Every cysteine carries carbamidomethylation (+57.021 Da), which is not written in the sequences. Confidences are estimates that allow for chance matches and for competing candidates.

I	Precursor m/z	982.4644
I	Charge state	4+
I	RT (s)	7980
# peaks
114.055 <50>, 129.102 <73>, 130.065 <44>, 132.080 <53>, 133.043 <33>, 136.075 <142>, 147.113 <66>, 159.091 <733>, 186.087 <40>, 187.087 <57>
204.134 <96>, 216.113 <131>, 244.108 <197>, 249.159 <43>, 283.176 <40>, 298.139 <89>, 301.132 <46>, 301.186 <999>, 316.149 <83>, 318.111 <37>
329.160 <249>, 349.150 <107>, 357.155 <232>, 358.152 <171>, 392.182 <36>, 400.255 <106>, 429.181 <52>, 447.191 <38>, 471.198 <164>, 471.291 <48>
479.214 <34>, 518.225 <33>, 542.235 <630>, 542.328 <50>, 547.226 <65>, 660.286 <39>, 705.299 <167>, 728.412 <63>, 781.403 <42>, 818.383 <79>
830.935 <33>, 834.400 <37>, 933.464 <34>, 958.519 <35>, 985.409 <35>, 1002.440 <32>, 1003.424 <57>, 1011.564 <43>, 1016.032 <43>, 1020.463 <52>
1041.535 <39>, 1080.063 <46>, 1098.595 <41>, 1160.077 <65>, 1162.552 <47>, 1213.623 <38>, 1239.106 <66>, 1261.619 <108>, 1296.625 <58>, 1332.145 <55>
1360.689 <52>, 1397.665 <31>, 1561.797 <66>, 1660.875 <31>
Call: [Acetyl]-AGWNAYIDSLMADGTCQDAAIVGYKDSPSVWAAVPGK
Est. probability: 99%
Modifications: acetylation on the N-terminus
Elemental formula: C174H260N44O56S2
Monoisotopic mass: 3925.8291 Da
Error: -0.2 ppm
Explained intensity: 87%
Cleavages seen: 26 of 36
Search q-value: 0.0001
Taxon: Mus musculus
Identified fragments:
m/z 114.055: b1+
m/z 129.102: y1-H2O+
m/z 133.043: imm(C(cam))
m/z 136.075: imm(Y)
m/z 147.113: y1+
m/z 159.091: imm(W)
m/z 186.087: internal NA
m/z 204.134: y2+
m/z 216.113: internal GW-CO
m/z 244.108: internal GW
m/z 283.176: y3-H2O+
m/z 298.139: internal IDS-H2O
m/z 301.186: y3+
m/z 316.149: internal IDS
m/z 318.111: internal MAD
m/z 329.160: a3+
m/z 349.150: internal NAY
m/z 357.155: b3+
m/z 358.152: internal GWN
m/z 392.182: internal YID
m/z 400.255: y4+
m/z 447.191: internal DSLM
m/z 471.198: b4+
m/z 471.291: y5+
m/z 479.214: internal YIDS
m/z 542.235: b5+
m/z 542.328: y6+
m/z 705.299: b6+
m/z 728.412: y7+
m/z 781.403: y15++
m/z 818.383: b7+
m/z 830.935: y16++
m/z 958.519: y19++
m/z 1002.440: b9-H2O+
m/z 1003.424: b9-NH3+
m/z 1011.564: y10+
m/z 1016.032: y20++
m/z 1080.063: y21++
m/z 1098.595: y11+
m/z 1160.077: y22++
m/z 1213.623: y12+
m/z 1239.106: y24++
m/z 1296.625: y25++
m/z 1332.145: y26++
m/z 1397.665: y27++
m/z 1561.797: y15+
m/z 1660.875: y16+

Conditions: Sample: Mus musculus. The proteins were cleaved with trypsin. Spectra were recorded on Orbitrap Exploris 480 using HCD fragmentation.